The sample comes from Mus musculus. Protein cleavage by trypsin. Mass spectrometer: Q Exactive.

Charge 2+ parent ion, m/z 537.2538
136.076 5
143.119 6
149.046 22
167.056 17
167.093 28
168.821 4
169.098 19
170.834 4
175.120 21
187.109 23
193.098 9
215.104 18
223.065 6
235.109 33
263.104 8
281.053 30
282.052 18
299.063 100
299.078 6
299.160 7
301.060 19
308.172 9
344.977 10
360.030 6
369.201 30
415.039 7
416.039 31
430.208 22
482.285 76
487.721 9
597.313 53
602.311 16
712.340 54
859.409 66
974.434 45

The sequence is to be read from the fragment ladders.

The precursor appears at m/z 537.2538 with charge 2+; its neutral mass is 1072.493 Da.

y ions read from the C-terminal end; the starting point is water plus a proton (19.018):
y1 175.120: +156.102 = R
y2 369.201: +194.081 = H(+57.02)
y3 482.285: +113.084 = L/I
y4 597.313: +115.028 = D
y5 712.340: +115.027 = D
y6 859.409: +147.069 = F
y7 974.434: +115.025 = D
Final y -> MH+: 99.07 = V

matched_peptide = VDFDDIH(cam)R; calculated_mass = 1072.494 Da. Note that the steps do not separate L from I.

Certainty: 90%
Peak identities:
mz,ion
175.120,y(1)
187.109,a(2)
215.104,b(2)
235.109,internal DF-CO
263.104,internal DF
299.160,y(4)²⁺
308.172,internal IH(cam)
369.201,y(2)
430.208,y(6)²⁺
482.285,y(3)
487.721,y(7)²⁺
597.313,y(4)
712.340,y(5)
859.409,y(6)
974.434,y(7)